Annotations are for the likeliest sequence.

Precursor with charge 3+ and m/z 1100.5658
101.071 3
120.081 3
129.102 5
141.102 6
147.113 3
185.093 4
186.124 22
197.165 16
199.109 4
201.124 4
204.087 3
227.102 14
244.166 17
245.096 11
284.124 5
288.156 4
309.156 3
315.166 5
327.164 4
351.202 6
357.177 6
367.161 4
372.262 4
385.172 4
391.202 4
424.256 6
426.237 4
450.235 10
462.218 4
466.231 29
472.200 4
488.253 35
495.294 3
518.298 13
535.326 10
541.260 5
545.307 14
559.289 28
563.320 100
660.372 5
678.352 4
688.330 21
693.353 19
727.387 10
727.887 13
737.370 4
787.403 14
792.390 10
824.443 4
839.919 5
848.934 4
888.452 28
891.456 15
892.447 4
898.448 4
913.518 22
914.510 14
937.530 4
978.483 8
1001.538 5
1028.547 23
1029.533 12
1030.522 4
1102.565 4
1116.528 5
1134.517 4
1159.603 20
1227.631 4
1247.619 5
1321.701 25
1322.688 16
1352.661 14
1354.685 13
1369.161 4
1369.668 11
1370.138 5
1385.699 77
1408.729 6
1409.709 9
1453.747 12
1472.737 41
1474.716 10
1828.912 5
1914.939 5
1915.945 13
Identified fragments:
147.11  y1+
244.17  y2+
391.20  y3+
488.25  y4+
559.29  y5+
688.33  y6+
787.40  y7+
888.45  y8+
1001.54  y9+
1159.60  y11+
1385.70  y13+
693.35  y13++
1472.74  y14+
186.12  b1+
450.24  b3+
563.32  b4+
660.37  b5+
913.52  b8+
1028.55  b9+
1354.69  b12+
727.39  b13++
129.10  y1-H2O+
424.26  y4-CH4SO+
495.29  y5-CH4SO+
937.53  y9-CH4SO+
1321.70  y13-CH4SO+
1408.73  y14-CH4SO+
1828.91  y18-H2O+
545.31  b4-H2O+
848.93  b16-H2O++
535.33  a4+
185.09  int SP
199.11  int PT
201.12  int SL
227.10  int PE
245.10  int PM(ox)
284.12  int PEG
288.16  int SSL
309.16  int PTQ-H2O
315.17  int QVS
327.16  int PTQ
351.20  int PPGV
385.17  int PEGT
426.24  int PTQV
466.23  int PPGVD
101.07  immonium Q
727.89  b13++ M+1
Best hit: (cam)-KYTLPPGVDPTQVSSSLSPEGTLTVEAPM(ox)PK, probability 80%

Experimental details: Biological source: Homo sapiens. Tape-stripped stratum corneum; RapiGest extraction with sonication and heating, TCEP reduction, iodoacetamide alkylation, trypsin digestion, Oasis HLB desalting; label-free LC-MS/MS on Q Exactive. Peptides were produced with trypsin as the protease. Measured on Q Exactive (HCD).